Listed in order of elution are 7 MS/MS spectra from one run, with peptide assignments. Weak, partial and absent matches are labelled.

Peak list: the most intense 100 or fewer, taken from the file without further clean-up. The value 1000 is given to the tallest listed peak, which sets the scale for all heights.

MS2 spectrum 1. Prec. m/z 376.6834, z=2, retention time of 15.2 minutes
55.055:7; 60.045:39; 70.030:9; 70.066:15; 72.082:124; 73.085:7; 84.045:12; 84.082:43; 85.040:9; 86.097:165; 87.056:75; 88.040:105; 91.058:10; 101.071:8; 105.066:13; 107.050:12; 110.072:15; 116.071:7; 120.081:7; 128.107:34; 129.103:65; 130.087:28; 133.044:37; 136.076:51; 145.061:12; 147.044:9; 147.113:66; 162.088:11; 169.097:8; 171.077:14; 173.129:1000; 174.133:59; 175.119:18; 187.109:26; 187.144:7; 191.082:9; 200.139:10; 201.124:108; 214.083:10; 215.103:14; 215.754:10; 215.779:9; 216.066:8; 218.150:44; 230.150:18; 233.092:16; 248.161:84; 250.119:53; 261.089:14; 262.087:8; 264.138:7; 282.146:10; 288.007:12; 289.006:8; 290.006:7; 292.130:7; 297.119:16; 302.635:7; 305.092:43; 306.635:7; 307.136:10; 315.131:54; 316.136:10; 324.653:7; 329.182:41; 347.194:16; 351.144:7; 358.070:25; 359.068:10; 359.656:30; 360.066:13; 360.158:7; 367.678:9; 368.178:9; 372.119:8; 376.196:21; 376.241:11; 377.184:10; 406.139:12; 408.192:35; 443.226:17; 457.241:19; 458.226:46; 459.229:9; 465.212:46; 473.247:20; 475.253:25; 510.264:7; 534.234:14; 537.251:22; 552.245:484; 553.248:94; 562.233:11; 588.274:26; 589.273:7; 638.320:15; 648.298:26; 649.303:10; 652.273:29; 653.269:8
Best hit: SISGC[+57.0215]TK
Est. probability: 90%
Monoisotopic mass: 751.3534 Da
Protein match: Exodeoxyribonuclease 1 (EXO1, P39875)
Order taken from the database: S1-I2
Peak assignments: 60.045 = a1; 84.082 = immonium K-NH3; 86.097 = immonium L/I; 129.103 = y1-H2O; 130.087 = y1-NH3; 133.044 = immonium C(cam); 145.061 = int SG; 147.113 = y1; 173.129 = a2; 174.133 = a2 isotope; 201.124 = b2; 230.150 = y2-H2O; 248.161 = y2; 262.087 = int C[+57.0215]T; 305.092 = int SGC[+57.0215]; 324.653 = y6-NH3^2; 367.678 = precursor-H2O^2; 406.139 = int SGC[+57.0215]T; 408.192 = y3; 465.212 = y4; 534.234 = y5-H2O; 552.245 = y5; 553.248 = y5 isotope; 648.298 = y6-NH3; 649.303 = y6-NH3 isotope

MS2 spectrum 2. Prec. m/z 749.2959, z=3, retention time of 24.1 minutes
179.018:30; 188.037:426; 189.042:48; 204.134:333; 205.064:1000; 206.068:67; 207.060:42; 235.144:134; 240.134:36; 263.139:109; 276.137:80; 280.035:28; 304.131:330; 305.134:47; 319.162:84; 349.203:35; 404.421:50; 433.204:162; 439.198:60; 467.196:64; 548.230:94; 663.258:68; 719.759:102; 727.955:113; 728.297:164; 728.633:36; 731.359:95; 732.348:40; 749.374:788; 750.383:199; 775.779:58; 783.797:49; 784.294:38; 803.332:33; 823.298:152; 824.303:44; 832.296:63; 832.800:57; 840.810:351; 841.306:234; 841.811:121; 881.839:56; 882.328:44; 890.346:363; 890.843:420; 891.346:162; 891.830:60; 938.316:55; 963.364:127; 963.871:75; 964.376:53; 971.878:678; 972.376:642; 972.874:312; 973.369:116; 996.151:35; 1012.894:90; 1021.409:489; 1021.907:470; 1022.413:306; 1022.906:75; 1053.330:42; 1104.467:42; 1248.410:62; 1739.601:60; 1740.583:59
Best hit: GM[+15.9949]VYVNQNRDDDC[+57.0215]DDNDGK
Est. probability: 99%
Monoisotopic mass: 2244.8648 Da
Protein match: Exodeoxyribonuclease 1 (EXO1, P39875)
Order taken from the database: G1-M2, N8-D11, D12-C13, G18-K19
Peak assignments: 204.134 = y2; 205.064 = b2; 206.068 = b2 isotope; 235.144 = int VY-CO; 240.134 = b3-CH4SO; 263.139 = int VY; 276.137 = a3; 304.131 = b3; 305.134 = b3 isotope; 319.162 = y3; 433.204 = y4; 439.198 = a4; 467.196 = b4; 548.230 = y5; 663.258 = y6; 719.759 = y12^2; 783.797 = y13^2; 784.294 = y13^2 isotope; 832.296 = y14-NH3^2; 832.800 = y14-NH3^2 isotope; 840.810 = y14^2; 841.306 = y14^2 isotope; 841.811 = y14^2 2nd isotope; 881.839 = y15-NH3^2; 890.346 = y15^2; 890.843 = y15^2 isotope; 891.346 = y15^2 2nd isotope; 938.316 = y8; 963.364 = y16-NH3^2; 963.871 = y16-NH3^2 isotope; 964.376 = y16-NH3^2 2nd isotope; 971.878 = y16^2; 972.376 = y16^2 isotope; 972.874 = y16^2 2nd isotope; 973.369 = y16^2 3rd isotope; 1012.894 = y17-NH3^2; 1021.409 = y17^2; 1021.907 = y17^2 isotope; 1022.413 = y17^2 2nd isotope; 1022.906 = y17^2 3rd isotope

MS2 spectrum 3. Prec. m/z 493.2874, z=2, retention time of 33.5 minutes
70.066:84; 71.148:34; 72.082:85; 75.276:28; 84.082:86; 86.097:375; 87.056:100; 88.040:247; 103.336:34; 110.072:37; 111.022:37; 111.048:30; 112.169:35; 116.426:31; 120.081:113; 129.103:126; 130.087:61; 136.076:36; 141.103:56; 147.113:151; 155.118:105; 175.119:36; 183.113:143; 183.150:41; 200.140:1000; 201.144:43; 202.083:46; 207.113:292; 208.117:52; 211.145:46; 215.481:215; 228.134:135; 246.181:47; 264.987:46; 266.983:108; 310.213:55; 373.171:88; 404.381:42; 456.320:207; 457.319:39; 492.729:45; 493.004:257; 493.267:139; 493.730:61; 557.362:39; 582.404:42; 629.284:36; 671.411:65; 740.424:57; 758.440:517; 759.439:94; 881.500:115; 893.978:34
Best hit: NISNTPLVK
Est. probability: 95%
Monoisotopic mass: 984.5604 Da
Protein match: Cell division control protein 25 (CDC25, P04821)
Order taken from the database: N1-I2, P6-L7
Peak assignments: 70.066 = immonium P; 72.082 = immonium V; 84.082 = immonium K-NH3; 86.097 = immonium L/I; 87.056 = a1; 129.103 = y1-H2O; 130.087 = y1-NH3; 147.113 = y1; 183.150 = int PL-CO; 200.140 = a2; 201.144 = a2 isotope; 202.083 = int SN; 211.145 = int PL; 228.134 = b2; 246.181 = y2; 310.213 = int PLV; 456.320 = y4; 457.319 = y4 isotope; 557.362 = y5; 671.411 = y6; 740.424 = y7-H2O; 758.440 = y7; 759.439 = y7 isotope

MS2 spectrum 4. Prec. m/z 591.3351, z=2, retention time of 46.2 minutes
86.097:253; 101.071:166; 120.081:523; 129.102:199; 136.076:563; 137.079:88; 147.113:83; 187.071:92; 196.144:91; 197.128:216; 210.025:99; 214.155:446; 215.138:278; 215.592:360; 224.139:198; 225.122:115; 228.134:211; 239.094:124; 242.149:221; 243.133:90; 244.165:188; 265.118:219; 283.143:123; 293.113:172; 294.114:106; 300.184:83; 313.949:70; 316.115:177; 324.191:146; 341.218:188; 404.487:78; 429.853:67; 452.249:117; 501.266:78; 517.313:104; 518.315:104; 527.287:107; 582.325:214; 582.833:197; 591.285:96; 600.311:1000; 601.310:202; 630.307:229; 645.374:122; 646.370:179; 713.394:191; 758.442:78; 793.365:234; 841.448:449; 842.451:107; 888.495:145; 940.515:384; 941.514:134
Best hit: IQVVESGKHGK
Est. probability: 50%
Peak assignments: 86.097 = immonium L/I; 101.071 = immonium Q; 129.102 = y1-H2O; 147.113 = y1; 214.155 = a2; 224.139 = b2-H2O; 225.122 = b2-NH3; 242.149 = b2; 324.191 = b3-NH3; 341.218 = b3; 582.325 = precursor-H2O^2; 713.394 = b7; 841.448 = y8; 842.451 = y8 isotope; 940.515 = y9; 941.514 = y9 isotope

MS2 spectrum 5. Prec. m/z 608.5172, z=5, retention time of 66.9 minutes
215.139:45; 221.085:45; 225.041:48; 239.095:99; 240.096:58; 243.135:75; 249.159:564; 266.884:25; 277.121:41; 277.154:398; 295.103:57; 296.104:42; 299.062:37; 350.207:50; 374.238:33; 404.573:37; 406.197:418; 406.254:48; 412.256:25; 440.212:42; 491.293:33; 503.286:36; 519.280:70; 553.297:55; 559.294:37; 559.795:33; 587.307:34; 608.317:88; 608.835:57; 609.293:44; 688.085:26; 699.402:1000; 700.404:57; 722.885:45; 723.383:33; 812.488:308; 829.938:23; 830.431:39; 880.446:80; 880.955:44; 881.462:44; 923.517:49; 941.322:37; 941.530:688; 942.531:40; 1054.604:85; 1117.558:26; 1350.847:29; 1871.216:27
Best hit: not identified
Part of the spectrum fits: YLELPVENLK, charge 2, m/z 609.34; its peaks: 277.154 = b2; 374.238 = y3; 406.197 = b3; 503.286 = y4; 519.280 = b4; 699.402 = y6; 812.488 = y7; 941.530 = y8

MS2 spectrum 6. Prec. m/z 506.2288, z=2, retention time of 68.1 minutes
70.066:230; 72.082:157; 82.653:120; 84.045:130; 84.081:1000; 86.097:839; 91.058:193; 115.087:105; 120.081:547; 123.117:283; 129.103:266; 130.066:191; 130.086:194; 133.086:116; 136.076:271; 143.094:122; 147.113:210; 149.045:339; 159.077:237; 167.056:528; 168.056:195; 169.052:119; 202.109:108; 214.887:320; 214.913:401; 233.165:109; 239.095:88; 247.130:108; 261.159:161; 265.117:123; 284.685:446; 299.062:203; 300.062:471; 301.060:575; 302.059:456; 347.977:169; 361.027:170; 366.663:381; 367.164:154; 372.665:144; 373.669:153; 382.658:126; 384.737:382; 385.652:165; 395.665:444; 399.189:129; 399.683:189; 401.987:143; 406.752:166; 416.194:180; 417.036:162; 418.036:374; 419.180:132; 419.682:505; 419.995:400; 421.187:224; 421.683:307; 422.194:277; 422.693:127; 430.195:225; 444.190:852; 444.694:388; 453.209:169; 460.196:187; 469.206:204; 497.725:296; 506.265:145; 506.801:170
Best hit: no reliable match

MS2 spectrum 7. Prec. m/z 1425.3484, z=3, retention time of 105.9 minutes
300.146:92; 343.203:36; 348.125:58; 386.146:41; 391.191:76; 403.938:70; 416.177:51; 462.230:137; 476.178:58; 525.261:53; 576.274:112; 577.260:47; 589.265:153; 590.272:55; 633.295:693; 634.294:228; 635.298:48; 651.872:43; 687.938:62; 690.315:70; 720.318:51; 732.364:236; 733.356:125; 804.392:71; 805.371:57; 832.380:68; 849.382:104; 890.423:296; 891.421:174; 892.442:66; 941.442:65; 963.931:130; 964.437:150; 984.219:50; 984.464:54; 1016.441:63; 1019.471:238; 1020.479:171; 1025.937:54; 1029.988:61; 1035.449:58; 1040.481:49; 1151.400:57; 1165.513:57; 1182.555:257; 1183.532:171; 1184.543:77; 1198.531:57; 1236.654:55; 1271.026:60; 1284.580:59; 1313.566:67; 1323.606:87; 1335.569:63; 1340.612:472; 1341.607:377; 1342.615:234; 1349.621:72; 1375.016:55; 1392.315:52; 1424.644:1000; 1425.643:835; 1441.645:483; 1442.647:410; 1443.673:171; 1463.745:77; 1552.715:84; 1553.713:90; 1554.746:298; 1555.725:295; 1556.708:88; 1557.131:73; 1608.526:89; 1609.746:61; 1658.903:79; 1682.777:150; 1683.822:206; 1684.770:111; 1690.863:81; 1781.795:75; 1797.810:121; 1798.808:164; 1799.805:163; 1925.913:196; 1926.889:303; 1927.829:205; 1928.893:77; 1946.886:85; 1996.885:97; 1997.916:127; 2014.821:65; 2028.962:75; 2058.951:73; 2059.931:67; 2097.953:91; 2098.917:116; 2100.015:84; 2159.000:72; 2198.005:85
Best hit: unidentified

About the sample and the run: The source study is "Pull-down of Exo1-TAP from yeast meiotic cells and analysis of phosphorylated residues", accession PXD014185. The origin of the sample is Saccharomyces cerevisiae. Sample details: strain: VBD2070; material: meiotic cells; genotype: ndt80 deletion, Exo1-TAP, inducible CDC5; treatment: CDC5 induction; time: 8 h 15 min in meiosis (1 h 15 min after CDC5 induction); medium: sporulation medium; extract: Exo1-TAP pull-down, excised gel band. Cleavage enzyme: trypsin. These are HCD spectra acquired on Q Exactive HF-X.